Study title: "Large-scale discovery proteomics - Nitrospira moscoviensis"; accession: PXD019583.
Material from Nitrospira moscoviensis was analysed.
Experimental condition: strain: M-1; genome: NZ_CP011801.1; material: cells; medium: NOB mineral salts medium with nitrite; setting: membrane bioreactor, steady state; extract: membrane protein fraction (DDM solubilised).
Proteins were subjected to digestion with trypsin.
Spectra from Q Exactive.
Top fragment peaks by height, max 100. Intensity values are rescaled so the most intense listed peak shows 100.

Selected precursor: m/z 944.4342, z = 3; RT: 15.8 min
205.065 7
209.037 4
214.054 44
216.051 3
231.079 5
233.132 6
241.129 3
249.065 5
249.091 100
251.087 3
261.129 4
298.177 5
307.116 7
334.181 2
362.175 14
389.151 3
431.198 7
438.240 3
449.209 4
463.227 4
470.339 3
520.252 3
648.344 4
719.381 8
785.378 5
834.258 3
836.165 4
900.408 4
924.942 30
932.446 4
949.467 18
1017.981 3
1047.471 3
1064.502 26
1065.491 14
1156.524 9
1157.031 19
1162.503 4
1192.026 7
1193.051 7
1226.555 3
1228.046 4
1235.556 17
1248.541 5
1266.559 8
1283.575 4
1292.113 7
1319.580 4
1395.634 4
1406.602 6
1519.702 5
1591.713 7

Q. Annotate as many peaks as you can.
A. 231.079: b2-H2O+, 233.132: internal M[Oxidation]I-CO, 249.091: b2+, 261.129: internal M[Oxidation]I, 298.177: b3-CH4SO+, 334.181: a3+, 362.175: b3+, 431.198: b4-H2O+, 449.209: b4+, 463.227: y4+, 520.252: b5+, 648.344: y6+, 719.381: y7+, 924.942: y17++, 932.446: y9-NH3+, 949.467: y9+, 1017.981: y19++, 1047.471: y10-NH3+, 1064.502: y10+, 1156.524: y22++, 1157.031: y22++ isotope, 1162.503: y11-NH3+, 1226.555: y24-H2O++, 1235.556: y24++, 1248.541: y12-H2O+, 1266.559: y12+, 1283.575: y25-NH3++, 1292.113: y25++, 1591.713: y15+

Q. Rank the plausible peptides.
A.
1. TM[Oxidation]ISAGGYADTRPVESN[Deamidated]DTEAGKSSNR (near certain)

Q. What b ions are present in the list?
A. b2, b3, b4 and b5.

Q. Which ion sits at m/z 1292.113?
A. The signal at m/z 1292.113 corresponds to y25++, namely the last 25 residues (ISAGGYADTRPVESNDTEAGKSSNR), charge 2+.